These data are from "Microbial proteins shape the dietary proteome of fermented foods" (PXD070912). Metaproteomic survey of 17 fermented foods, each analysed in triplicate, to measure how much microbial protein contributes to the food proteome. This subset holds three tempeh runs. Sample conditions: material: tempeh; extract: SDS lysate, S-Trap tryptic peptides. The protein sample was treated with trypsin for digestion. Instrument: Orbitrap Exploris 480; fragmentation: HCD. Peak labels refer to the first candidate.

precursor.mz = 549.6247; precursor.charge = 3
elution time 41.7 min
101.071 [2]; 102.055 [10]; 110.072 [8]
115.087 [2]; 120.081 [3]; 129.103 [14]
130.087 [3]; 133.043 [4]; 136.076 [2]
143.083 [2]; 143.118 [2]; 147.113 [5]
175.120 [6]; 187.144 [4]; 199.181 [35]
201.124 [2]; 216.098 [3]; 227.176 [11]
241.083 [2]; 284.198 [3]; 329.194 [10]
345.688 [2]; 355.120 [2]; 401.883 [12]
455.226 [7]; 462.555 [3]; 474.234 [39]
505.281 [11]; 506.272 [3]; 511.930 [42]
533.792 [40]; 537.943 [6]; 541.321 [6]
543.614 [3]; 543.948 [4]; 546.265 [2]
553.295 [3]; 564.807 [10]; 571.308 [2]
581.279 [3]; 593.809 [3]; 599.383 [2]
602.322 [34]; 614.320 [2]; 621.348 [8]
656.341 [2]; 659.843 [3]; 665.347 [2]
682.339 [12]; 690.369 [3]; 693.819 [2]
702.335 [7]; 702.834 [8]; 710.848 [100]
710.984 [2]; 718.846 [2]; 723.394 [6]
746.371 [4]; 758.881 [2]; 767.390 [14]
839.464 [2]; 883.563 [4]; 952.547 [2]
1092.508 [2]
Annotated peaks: 175.120: y1; 329.194: y3; 505.281: y9 2+; 533.792: y10 2+; 602.322: y11 2+; 682.339: y12 2+; 455.226: y12 3+; 710.848: y13 2+; 474.234: y13 3+; 767.390: y14 2+; 511.930: y14 3+; 227.176: b2; 284.198: b3; 659.843: b12 2+; 593.809: y11-NH3 2+; 702.335: y13-NH3 2+; 758.881: y14-NH3 2+; 199.181: a2; 543.948: precursor-NH3 3+; 355.120: internal GC(+57.02)H; 102.055: Imm-E; 110.072: Imm-H; 133.043: Imm-C(cam); 702.834: y13-NH3 2+ M+1
Possible identities:
* LLGC(+57.02)HGPLANREPGR 99%
Elemental formula: C69H115N25O20S
Share of listed intensity explained: 74%
Backbone bonds with an ion: 8 of 14
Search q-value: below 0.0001